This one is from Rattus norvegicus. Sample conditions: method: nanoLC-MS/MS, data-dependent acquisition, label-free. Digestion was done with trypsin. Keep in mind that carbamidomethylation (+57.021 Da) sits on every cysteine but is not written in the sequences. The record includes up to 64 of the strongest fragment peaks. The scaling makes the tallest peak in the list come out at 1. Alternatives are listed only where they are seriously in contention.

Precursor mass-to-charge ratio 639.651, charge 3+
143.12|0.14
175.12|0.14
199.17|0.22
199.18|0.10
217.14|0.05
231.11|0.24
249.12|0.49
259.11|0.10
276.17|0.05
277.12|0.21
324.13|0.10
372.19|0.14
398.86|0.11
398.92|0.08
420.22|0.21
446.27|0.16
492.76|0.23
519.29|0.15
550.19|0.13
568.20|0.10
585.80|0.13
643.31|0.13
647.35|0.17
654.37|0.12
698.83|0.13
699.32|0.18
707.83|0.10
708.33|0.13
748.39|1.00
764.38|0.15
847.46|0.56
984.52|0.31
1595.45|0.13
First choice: EFLLEDGEHVTQVSGTR
Assignment confidence: 99%
Monoisotopic mass: 1915.9276 Da
Share of listed intensity explained: 75%
Backbone bonds with an ion: 13 of 16
Order not fixed by the main ion series: E1-F2, G7-E8, S14-G15
Annotated peaks: 175.12 -> y1; 249.12 -> a2; 259.11 -> b2-H2O; 276.17 -> y2; 277.12 -> b2; 324.13 -> internal GEH; 372.19 -> b3-H2O; 420.22 -> y4; 492.76 -> y9++; 519.29 -> y5; 585.80 -> y11++; 643.31 -> y12++; 647.35 -> y6; 698.83 -> y13-H2O++; 699.32 -> y13-NH3++; 707.83 -> y13++; 708.33 -> y13++ M+1; 748.39 -> y7; 764.38 -> y14++; 847.46 -> y8; 984.52 -> y9